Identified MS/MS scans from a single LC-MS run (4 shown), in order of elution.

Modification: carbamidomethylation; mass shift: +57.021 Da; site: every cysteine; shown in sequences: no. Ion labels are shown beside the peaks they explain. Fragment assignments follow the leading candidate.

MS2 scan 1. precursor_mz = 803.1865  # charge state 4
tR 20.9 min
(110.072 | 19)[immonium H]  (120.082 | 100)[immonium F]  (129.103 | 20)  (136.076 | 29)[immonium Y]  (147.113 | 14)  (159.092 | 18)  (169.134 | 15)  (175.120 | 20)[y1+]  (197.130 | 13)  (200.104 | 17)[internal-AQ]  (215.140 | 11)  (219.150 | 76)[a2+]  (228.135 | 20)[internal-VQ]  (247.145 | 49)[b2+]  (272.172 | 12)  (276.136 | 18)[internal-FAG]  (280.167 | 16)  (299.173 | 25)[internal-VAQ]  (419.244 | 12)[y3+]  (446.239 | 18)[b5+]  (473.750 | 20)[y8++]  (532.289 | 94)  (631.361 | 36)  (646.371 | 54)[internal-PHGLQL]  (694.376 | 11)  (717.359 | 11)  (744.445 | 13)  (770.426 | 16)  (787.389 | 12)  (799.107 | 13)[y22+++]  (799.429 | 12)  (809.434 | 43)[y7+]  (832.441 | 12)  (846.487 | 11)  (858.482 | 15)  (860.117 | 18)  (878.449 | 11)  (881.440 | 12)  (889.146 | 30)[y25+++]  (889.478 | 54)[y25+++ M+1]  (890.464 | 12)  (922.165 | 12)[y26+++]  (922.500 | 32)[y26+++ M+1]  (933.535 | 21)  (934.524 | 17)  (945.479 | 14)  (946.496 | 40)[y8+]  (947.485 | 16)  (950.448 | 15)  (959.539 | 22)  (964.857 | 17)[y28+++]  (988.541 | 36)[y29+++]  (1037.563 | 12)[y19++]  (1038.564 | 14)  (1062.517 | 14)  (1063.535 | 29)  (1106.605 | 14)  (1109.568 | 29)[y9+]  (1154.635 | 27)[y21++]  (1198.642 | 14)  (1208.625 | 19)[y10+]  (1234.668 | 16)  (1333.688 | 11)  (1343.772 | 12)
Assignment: VFAGAVAQASPHGLQLGVQAVVYHGGYLPFR 0.90
Protein: Serine protease hepsin (HPN, P05981); Species: Homo sapiens

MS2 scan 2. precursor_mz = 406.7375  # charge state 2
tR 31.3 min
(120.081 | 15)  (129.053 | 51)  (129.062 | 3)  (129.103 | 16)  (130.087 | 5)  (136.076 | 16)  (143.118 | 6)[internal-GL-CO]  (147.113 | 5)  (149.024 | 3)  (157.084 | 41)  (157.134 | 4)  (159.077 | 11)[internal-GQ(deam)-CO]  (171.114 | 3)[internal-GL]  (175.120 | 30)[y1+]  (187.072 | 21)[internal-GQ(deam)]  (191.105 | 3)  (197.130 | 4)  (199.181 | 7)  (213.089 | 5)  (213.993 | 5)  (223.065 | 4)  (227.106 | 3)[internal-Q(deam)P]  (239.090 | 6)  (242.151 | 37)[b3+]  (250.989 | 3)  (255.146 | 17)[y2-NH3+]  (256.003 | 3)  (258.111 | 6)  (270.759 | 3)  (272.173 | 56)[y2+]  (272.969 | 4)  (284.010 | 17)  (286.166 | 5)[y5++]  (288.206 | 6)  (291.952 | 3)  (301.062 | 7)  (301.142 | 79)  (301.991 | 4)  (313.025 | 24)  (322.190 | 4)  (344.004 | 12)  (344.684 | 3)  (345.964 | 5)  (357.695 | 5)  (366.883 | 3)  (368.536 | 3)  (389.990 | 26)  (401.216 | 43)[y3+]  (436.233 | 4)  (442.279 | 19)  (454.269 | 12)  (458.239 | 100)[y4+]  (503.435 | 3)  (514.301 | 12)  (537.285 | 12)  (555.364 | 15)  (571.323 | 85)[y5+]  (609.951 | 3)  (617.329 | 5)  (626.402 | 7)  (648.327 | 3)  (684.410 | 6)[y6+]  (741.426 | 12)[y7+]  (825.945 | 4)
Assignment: AGLLGQ(deam)PR 0.99
Protein: Mitochondrial import inner membrane translocase subunit Tim9 (TIMM9, Q9Y5J7); Species: Homo sapiens

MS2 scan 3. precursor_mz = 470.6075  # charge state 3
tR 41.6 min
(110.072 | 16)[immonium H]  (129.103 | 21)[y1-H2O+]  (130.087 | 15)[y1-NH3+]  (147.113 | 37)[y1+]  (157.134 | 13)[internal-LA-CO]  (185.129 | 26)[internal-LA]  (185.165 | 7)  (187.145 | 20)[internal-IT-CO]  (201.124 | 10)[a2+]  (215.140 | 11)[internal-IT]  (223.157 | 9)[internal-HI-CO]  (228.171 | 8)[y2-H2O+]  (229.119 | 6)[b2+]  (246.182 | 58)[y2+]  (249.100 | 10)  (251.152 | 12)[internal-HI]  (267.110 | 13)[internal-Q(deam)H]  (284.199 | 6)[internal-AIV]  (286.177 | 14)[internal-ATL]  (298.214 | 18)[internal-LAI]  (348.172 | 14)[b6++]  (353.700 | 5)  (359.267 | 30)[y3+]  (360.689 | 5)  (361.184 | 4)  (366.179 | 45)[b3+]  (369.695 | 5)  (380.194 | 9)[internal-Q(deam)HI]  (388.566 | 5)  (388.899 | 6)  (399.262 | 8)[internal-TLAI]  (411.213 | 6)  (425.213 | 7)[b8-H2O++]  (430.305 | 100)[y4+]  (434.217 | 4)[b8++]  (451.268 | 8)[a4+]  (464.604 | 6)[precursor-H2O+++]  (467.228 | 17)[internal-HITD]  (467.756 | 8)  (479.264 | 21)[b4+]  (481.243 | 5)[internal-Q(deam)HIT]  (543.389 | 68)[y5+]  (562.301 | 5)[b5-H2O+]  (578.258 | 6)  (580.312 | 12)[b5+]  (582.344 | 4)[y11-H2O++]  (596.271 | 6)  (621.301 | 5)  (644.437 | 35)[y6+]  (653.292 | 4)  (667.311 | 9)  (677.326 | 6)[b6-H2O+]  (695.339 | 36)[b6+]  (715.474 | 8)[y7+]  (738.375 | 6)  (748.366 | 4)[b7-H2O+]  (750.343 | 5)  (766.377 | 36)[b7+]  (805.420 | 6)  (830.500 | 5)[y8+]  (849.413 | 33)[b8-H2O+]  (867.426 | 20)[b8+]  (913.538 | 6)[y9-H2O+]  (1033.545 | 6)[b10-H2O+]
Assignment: VQ(deam)HITDATLAIVK 0.99
Protein: Acylglycerol kinase, mitochondrial (AGK, Q53H12); Species: Homo sapiens

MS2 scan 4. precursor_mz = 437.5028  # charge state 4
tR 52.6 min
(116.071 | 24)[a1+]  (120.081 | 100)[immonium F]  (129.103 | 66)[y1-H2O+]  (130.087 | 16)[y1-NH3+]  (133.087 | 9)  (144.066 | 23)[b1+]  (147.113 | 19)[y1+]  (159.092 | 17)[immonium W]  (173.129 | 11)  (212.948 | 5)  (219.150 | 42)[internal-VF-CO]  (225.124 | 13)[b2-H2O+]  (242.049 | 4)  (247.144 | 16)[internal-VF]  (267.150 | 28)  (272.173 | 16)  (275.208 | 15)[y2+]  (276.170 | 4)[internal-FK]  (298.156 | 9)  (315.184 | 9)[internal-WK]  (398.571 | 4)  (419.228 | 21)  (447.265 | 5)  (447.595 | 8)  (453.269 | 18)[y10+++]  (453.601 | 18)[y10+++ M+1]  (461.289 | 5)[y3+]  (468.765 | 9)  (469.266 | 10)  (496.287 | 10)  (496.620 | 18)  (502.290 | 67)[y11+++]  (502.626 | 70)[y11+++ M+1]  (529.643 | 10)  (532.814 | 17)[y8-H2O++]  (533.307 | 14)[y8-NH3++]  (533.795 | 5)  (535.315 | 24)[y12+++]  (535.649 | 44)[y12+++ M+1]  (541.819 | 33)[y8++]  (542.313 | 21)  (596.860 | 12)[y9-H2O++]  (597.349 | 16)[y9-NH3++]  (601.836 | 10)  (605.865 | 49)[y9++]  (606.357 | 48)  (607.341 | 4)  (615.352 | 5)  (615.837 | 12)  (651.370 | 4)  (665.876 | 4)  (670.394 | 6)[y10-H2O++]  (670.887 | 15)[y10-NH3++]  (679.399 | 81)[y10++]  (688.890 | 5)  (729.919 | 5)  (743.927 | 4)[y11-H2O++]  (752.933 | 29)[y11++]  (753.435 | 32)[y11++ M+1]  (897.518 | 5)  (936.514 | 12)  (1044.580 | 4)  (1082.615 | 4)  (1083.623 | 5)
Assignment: (ac)-TVFFKTLRNHWKK 0.99
Protein: Acylglycerol kinase, mitochondrial (AGK, Q53H12); Species: Homo sapiens

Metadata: Source species: Homo sapiens. Digestion was done with trypsin. Fragmented by HCD.